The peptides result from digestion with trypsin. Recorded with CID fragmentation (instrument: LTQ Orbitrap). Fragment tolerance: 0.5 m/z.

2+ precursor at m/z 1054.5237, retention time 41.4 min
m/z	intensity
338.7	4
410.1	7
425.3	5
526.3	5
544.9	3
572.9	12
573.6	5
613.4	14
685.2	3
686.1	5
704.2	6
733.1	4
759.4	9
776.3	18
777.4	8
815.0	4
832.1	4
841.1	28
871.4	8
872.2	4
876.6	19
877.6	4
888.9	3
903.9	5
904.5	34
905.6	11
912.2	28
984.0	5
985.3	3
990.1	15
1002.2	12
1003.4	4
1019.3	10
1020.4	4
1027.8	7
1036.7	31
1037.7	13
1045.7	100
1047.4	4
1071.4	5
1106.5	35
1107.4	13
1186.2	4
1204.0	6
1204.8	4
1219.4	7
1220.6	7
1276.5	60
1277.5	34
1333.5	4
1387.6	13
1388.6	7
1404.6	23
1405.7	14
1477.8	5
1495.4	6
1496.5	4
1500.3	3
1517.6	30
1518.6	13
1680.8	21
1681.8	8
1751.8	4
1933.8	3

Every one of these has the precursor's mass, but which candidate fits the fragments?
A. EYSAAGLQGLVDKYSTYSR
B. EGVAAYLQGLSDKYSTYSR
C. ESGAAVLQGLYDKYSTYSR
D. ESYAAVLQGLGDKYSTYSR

Answer: B
Counting the matched b and y ions gives 11 for A, 24 for B, 10 for C and 10 for D.

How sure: 0.99
Fragment assignments: p-H2O²⁺ (1045.7), y11 (1276.5), y9 (1106.5), y11 M+1 (1277.5), y7 (904.5), y13 (1517.6), y16²⁺ (912.2), y14²⁺ (841.1), y12 (1404.6), y14 (1680.8), y15²⁺ (876.6), y6 (776.3), y18²⁺ (990.1), y5 (613.4), y12 M+1 (1405.7), y13 M+1 (1518.6), y9 M+1 (1107.4), y12-NH3 (1387.6), b10 or y8-NH3 (1002.2), y7 M+1 (905.6), y8 (1019.3), y13²⁺ or y6-NH3 (759.4), y14 M+1 (1681.8), y6 M+1 (777.4), b9-H2O (871.4), y10 (1219.4), y12-NH3 M+1 (1388.6), b5-H2O (410.1), b7 (704.2), y3 (425.3), b14-H2O (1477.8), b11-H2O (1071.4), y4 (526.3), y15 (1751.8), b9-H2O M+1 (872.2), y8 M+1 (1020.4), b18 (1933.8), y9-H2O²⁺ (544.9)